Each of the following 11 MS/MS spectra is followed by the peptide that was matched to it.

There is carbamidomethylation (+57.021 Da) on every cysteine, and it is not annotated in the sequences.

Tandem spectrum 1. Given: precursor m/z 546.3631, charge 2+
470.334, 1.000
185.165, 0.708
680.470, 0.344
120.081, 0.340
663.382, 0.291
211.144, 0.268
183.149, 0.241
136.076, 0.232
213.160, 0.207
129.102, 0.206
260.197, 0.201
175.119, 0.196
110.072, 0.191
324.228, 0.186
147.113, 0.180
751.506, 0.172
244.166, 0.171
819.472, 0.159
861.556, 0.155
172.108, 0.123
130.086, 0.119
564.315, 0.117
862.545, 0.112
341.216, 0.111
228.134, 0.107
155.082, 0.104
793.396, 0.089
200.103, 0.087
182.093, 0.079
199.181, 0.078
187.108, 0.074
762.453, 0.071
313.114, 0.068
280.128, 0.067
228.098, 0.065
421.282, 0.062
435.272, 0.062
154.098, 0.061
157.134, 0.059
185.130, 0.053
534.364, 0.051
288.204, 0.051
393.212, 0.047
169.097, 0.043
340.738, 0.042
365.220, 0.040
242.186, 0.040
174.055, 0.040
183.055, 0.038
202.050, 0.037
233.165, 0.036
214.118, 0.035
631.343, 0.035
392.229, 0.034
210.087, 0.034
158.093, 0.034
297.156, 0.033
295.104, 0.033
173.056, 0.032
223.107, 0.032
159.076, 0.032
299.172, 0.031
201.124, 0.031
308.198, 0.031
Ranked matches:
1. LVQAPIPLLK	0.99
Elemental formula: C53H94N12O12 | Calculated mass: 1090.7114 Da | Cleavages seen: 6 of 9 | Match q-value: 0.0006
Peaks accounted for: y1-H2O 129.102; y1-NH3 130.086; y1 147.113; a2 185.165; b2 213.160; y2-H2O 242.186; y2 260.197; int. QAP 297.156; int. VQA 299.172; int. PIP 308.198; int. IPL 324.228; y6++ 340.738; b3 341.216; int. PIPL 421.282; y4 470.334; int. PIPLL 534.364; y6 680.470; y7 751.506; y8-NH3 862.545

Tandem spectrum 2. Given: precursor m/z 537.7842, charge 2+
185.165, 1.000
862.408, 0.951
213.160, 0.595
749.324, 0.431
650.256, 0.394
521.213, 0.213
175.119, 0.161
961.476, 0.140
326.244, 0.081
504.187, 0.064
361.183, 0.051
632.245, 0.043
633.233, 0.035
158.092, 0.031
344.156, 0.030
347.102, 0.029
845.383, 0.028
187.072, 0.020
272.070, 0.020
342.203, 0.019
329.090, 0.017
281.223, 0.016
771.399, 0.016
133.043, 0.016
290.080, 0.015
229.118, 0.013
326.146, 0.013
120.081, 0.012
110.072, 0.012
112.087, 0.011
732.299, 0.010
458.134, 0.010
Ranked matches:
1. IVLVECGER	0.99
Elemental formula: C45H79N13O15S | Calculated mass: 1073.5539 Da | Cleavages seen: 8 of 8 | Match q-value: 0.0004
Peaks accounted for: imm(R-NH3) 112.087; imm(C(cam)) 133.043; y1-NH3 158.092; y1 175.119; a2 185.165; int. GE 187.072; b2 213.160; int. VE 229.118; int. EC-H2O 272.070; int. EC 290.080; b3 326.244; int. ECG-H2O 329.090; int. LVE 342.203; y3-NH3 344.156; int. ECG 347.102; y3 361.183; y4-NH3 504.187; y4 521.213; y5-H2O 632.245; y5-NH3 633.233; y5 650.256; y6-NH3 732.299; y6 749.324; b7 771.399; y7-NH3 845.383; y7 862.408; y8 961.476

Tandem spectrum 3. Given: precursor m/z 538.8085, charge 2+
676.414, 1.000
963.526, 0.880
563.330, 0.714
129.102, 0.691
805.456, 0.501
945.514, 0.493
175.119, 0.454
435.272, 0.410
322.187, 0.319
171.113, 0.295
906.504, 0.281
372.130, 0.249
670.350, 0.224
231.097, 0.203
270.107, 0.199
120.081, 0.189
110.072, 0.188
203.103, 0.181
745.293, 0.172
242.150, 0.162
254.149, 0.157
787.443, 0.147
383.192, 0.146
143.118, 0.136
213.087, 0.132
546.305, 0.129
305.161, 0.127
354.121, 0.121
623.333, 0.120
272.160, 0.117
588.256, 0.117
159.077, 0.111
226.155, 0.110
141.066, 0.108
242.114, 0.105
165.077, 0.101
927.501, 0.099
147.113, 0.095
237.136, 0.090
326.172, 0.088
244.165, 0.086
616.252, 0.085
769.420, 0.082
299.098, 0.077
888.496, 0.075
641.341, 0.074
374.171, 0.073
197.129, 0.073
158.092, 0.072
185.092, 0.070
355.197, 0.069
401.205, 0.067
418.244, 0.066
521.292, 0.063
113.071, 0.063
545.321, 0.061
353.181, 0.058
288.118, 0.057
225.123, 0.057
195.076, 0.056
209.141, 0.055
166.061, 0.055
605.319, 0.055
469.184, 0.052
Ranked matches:
1. LGTELQIFR	0.99
Elemental formula: C49H81N13O14 | Calculated mass: 1075.6026 Da | Cleavages seen: 8 of 8 | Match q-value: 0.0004
Peaks accounted for: imm(F) 120.081; int. GT-H2O 141.066; a2 143.118; y1-NH3 158.092; int. GT 159.077; b2 171.113; y1 175.119; int. TE-CO 203.103; int. TE-H2O 213.087; int. TE 231.097; int. LQ 242.150; a3 244.165; b3-H2O 254.149; int. GTE-H2O 270.107; b3 272.160; int. GTE 288.118; y2-NH3 305.161; y2 322.187; b4-H2O 383.192; b4 401.205; y3-NH3 418.244; y3 435.272; y4-H2O 545.321; y4-NH3 546.305; y4 563.330; y5 676.414; y6-H2O 787.443; y6 805.456; y7-H2O 888.496; y7 906.504; y8-H2O 945.514; y8 963.526

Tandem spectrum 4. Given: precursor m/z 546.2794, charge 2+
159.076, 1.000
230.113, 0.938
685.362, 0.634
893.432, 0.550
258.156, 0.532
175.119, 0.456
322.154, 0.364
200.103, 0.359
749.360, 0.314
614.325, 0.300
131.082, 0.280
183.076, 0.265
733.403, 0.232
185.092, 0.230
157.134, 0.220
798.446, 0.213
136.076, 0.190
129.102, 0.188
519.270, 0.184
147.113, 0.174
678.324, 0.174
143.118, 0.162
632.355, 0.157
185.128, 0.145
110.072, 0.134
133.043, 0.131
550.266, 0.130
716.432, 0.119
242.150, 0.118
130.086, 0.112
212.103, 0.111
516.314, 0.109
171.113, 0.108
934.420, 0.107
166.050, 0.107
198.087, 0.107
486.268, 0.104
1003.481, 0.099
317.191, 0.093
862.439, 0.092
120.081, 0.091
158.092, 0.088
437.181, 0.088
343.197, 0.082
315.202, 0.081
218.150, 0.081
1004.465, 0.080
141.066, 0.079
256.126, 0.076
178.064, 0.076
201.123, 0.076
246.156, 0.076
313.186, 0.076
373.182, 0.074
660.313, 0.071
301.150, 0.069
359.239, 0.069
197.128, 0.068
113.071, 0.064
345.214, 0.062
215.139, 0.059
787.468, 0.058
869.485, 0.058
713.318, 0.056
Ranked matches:
1. TGALAQIDM(ox)R	0.99
Elemental formula: C44H78N14O16S | Calculated mass: 1090.5441 Da | Cleavages seen: 8 of 9 | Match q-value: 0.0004
Peaks accounted for: a2 131.082; b2-H2O 141.066; y1-NH3 158.092; b2 159.076; y1 175.119; b3-H2O 212.103; b3 230.113; int. GAL 242.150; y2-CH4SO 258.156; int. LAQ 313.186; a4 315.202; y2 322.154; b4 343.197; y3-CH4SO 373.182; y3 437.181; y4-CH4SO 486.268; y4 550.266; y5-CH4SO 614.325; y5-H2O 660.313; y5 678.324; y6-CH4SO 685.362; y6 749.360; y7-CH4SO 798.446; y7 862.439; y8-CH4SO 869.485

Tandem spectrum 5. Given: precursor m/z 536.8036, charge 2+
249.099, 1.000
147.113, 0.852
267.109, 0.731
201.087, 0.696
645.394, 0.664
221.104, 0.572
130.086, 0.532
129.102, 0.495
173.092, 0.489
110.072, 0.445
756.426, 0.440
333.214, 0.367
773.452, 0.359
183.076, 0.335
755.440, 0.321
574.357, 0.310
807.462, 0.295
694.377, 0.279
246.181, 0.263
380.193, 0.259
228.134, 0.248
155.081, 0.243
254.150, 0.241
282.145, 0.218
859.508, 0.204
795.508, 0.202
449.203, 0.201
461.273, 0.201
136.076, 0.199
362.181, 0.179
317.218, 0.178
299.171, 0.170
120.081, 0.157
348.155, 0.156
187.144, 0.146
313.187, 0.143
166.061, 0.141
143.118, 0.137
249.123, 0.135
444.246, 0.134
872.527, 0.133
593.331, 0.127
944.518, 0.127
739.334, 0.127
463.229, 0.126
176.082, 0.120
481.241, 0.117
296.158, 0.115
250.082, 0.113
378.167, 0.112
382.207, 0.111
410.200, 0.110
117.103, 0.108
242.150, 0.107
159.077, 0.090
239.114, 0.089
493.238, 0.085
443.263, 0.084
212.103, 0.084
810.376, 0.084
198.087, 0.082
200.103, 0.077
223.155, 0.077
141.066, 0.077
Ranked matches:
1. EAVQALQSVK	0.99
Elemental formula: C46H81N13O16 | Calculated mass: 1071.5924 Da | Cleavages seen: 8 of 9 | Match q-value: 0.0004
Peaks accounted for: y1-H2O 129.102; y1-NH3 130.086; y1 147.113; a2 173.092; b2-H2O 183.076; int. QA 200.103; b2 201.087; int. VQ 228.134; int. LQ 242.150; y2 246.181; b3-H2O 282.145; int. AVQ 299.171; int. QAL 313.187; y3 333.214; b4-H2O 410.200; y4-H2O 443.263; y4-NH3 444.246; y4 461.273; b5-H2O 481.241; y5 574.357; y6 645.394; y7-H2O 755.440; y7-NH3 756.426; y7 773.452; y8 872.527

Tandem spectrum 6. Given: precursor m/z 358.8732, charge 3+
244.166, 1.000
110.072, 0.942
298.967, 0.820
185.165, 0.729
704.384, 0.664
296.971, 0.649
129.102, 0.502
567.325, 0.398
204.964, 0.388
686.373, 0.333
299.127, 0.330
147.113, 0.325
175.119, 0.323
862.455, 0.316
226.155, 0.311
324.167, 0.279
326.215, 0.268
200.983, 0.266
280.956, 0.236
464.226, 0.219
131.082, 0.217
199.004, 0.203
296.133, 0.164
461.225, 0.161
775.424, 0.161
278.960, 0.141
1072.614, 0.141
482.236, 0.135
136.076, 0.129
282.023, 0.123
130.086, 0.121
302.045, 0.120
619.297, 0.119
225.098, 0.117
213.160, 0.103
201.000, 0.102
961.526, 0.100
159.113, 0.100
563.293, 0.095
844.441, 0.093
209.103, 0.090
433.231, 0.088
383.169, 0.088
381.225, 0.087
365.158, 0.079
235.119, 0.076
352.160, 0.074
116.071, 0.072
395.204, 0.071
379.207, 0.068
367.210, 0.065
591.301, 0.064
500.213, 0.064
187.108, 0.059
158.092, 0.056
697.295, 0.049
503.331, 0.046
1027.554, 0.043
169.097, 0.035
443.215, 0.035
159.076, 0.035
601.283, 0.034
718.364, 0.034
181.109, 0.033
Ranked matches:
1. LVSAHSVHPK	0.99
Elemental formula: C48H79N15O13 | Calculated mass: 1073.5982 Da | Cleavages seen: 8 of 9 | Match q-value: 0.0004
Peaks accounted for: imm(H) 110.072; y1-H2O 129.102; y1-NH3 130.086; int. SA-CO 131.082; y1 147.113; int. SA 159.076; int. VS-CO 159.113; int. VS-H2O 169.097; int. AH-CO 181.109; a2 185.165; int. VS 187.108; int. AH 209.103; b2 213.160; int. HS 225.098; y2-H2O 226.155; int. HP 235.119; y2 244.166; int. SAH 296.133; int. HSV 324.167; y7-H2O++ 379.207; y3 381.225; int. SAHS 383.169; int. VSAH 395.204; int. HSVH 461.225; y5 567.325; y6-H2O 686.373; y6 704.384; y7 775.424; y8-H2O 844.441; y8 862.455; y9 961.526

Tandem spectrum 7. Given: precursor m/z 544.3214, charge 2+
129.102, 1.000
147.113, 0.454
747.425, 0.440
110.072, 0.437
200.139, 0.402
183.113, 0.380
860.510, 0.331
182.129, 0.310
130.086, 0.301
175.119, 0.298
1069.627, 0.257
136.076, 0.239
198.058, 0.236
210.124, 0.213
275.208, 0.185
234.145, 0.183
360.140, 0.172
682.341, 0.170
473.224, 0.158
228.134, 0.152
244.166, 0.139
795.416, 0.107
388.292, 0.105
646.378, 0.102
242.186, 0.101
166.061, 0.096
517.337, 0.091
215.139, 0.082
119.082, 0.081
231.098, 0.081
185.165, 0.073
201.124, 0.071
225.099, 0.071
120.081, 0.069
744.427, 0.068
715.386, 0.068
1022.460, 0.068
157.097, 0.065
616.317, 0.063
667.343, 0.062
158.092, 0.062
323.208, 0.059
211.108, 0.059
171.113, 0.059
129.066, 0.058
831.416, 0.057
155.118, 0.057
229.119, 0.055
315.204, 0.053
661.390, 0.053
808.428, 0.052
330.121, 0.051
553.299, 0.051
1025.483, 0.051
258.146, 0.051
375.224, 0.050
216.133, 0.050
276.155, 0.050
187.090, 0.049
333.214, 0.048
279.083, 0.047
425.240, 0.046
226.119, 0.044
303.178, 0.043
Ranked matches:
1. QVITEELKK	0.99
Elemental formula: C48H86N12O16 | Calculated mass: 1086.6285 Da | Cleavages seen: 7 of 8 | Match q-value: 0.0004
Peaks accounted for: y1-H2O 129.102; y1-NH3 130.086; y1 147.113; a2 200.139; b2-H2O 210.124; b2-NH3 211.108; b2 228.134; y2 275.208; b3-H2O 323.208; int. TEE 360.140; y3 388.292; b4-NH3 425.240; int. ITEE 473.224; y4 517.337; b5-H2O 553.299; y5 646.378; b6-H2O 682.341; y6 747.425; y7 860.510

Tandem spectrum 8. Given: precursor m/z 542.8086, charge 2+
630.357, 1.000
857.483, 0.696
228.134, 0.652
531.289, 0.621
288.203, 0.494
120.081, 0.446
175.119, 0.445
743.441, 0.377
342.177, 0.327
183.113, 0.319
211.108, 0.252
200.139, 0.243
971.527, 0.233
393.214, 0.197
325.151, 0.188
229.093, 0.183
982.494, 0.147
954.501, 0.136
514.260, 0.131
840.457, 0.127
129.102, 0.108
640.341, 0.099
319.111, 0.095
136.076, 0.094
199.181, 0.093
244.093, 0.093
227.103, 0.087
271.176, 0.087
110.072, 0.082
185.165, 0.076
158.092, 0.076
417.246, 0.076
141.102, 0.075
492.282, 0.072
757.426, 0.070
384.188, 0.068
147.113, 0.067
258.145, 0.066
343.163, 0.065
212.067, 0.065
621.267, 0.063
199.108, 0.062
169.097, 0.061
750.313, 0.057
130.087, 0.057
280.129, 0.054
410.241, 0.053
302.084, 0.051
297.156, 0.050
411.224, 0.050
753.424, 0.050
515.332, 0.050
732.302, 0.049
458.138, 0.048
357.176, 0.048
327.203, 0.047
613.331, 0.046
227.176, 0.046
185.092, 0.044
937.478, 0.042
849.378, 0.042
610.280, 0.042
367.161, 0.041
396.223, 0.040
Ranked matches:
1. LNNLVNELR	0.99
Elemental formula: C46H81N15O15 | Calculated mass: 1083.6037 Da | Cleavages seen: 8 of 8 | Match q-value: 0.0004
Peaks accounted for: y1-NH3 158.092; y1 175.119; a2 200.139; b2-NH3 211.108; b2 228.134; int. NN 229.093; int. NE 244.093; y2-NH3 271.176; y2 288.203; b3-NH3 325.151; int. NLV 327.203; b3 342.177; int. VNE 343.163; int. NEL 357.176; y3 417.246; y4-NH3 514.260; y4 531.289; y5-NH3 613.331; y5 630.357; y6 743.441; y7-NH3 840.457; y7 857.483; y8-NH3 954.501; y8 971.527

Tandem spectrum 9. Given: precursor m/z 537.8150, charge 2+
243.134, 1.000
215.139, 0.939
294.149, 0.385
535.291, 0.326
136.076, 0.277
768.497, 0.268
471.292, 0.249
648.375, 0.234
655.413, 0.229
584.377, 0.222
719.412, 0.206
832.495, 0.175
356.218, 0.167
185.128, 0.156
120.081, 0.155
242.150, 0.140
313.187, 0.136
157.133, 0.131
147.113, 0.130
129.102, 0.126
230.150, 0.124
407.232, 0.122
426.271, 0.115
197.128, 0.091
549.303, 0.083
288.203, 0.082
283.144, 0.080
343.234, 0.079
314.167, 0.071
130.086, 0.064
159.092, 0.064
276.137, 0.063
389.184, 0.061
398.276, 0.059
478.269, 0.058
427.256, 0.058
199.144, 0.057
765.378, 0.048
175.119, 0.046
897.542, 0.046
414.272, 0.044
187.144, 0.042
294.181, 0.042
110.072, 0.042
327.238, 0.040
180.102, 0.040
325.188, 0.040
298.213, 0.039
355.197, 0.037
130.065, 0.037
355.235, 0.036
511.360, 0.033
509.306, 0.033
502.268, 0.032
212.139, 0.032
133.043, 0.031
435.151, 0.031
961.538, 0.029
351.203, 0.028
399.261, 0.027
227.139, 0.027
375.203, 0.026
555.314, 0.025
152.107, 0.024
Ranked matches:
1. LELALGAIM(ox)K	0.99
Elemental formula: C48H87N11O14S | Calculated mass: 1073.6155 Da | Cleavages seen: 9 of 9 | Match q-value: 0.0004
Peaks accounted for: y1-H2O 129.102; y1-NH3 130.086; y1 147.113; int. LA-CO 157.133; int. LA 185.128; a2 215.139; y2-CH4SO 230.150; int. ALG 242.150; b2 243.134; y2-H2O 276.137; y2 294.149; int. LAL 298.213; int. ALGA 313.187; y3-CH4SO 343.234; int. LALG 355.235; b3 356.218; int. GAIM(ox) 389.184; a4 399.261; y3 407.232; y4-CH4SO 414.272; b4 427.256; y5-CH4SO 471.292; y4 478.269; y5 535.291; y6-CH4SO 584.377; y6 648.375; y7-CH4SO 655.413; y7 719.412; y8-CH4SO 768.497; y8 832.495; y9-CH4SO 897.542; y9 961.538

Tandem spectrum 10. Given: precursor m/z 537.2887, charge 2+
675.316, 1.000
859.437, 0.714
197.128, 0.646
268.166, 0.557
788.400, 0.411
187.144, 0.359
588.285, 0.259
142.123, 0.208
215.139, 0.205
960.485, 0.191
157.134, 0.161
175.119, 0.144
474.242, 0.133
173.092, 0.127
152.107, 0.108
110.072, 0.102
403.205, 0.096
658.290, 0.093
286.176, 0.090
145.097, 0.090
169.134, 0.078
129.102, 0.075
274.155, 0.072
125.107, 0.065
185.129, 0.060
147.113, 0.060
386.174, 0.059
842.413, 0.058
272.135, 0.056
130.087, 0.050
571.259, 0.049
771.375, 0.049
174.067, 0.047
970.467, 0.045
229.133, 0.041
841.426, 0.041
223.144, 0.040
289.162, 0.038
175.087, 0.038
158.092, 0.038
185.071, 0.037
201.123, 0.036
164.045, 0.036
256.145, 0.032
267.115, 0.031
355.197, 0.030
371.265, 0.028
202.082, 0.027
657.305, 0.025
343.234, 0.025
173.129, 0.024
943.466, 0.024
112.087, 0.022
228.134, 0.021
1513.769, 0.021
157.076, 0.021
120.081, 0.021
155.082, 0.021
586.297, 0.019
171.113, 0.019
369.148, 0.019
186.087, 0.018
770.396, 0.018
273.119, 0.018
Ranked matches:
1. LTALSNANNR	0.99
Elemental formula: C43H76N16O16 | Calculated mass: 1072.5625 Da | Cleavages seen: 9 of 9 | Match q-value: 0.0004
Peaks accounted for: imm(R-NH3) 112.087; int. TA-CO 145.097; int. TA-H2O 155.082; int. AL-CO 157.134; y1-NH3 158.092; int. TA 173.092; int. LS-CO 173.129; y1 175.119; int. AL 185.129; int. NA 186.087; a2 187.144; b2-H2O 197.128; int. LS 201.123; int. SN 202.082; b2 215.139; b3-H2O 268.166; y2-NH3 272.135; int. SNA 273.119; b3 286.176; y2 289.162; y3-NH3 386.174; y3 403.205; y4 474.242; y5-NH3 571.259; y5 588.285; y6-H2O 657.305; y6-NH3 658.290; y6 675.316; y7-H2O 770.396; y7-NH3 771.375; y7 788.400; y8-H2O 841.426; y8-NH3 842.413; y8 859.437; y9-NH3 943.466; y9 960.485

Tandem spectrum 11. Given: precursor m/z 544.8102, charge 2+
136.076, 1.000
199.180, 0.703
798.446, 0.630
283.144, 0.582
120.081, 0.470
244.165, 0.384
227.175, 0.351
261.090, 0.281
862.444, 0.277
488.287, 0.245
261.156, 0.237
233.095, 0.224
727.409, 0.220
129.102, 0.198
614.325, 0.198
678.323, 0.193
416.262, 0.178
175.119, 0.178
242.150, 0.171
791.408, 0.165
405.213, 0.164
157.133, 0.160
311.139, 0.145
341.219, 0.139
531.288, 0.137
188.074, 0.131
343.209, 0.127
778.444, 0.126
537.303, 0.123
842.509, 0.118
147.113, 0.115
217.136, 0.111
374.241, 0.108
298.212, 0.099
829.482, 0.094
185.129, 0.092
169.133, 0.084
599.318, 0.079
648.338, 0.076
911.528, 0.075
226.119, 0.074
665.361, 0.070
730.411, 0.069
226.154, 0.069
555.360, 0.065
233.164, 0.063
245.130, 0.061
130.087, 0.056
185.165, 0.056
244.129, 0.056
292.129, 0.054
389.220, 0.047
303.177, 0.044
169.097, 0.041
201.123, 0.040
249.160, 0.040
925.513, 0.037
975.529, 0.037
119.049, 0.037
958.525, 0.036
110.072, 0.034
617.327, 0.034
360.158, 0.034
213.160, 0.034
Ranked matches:
1. LLALM(ox)DLQR	0.99
Elemental formula: C47H85N13O14S | Calculated mass: 1087.6060 Da | Cleavages seen: 8 of 8 | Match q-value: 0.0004 | Protein: Phosphatidylserine lipase ABHD16A isoform X1 (LOC118262189, A0A9R0EEU7) | Position in protein: 458-466
Peaks accounted for: y1 175.119; a2 199.180; b2 227.175; b3 298.212; y2 303.177; y3 416.262; y4 531.288; y5-CH4SO 614.325; y5 678.323; y6-CH4SO 727.409; y6 791.408; y7-CH4SO 798.446; y7 862.444; y8-CH4SO 911.528; y8 975.529

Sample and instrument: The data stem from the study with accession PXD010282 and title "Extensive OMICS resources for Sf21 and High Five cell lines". The study covers Spodoptera frugiperda and Trichoplusia ni. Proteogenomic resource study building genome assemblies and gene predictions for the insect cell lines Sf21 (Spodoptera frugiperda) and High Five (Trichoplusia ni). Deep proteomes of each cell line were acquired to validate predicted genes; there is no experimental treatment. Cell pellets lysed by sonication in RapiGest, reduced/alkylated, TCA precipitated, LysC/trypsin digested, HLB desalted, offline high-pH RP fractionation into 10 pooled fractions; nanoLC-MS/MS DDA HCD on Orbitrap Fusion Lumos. Conditions of this sample: strain: Sf21; material: cells; extract: tryptic peptides, high pH reversed-phase prefractionated; method: MaxQuant Andromeda peak list, HCD FTMS. Enzyme used for proteolysis: trypsin. Fragment m/z values are singly charged equivalents where a charge could be assigned, and as recorded otherwise.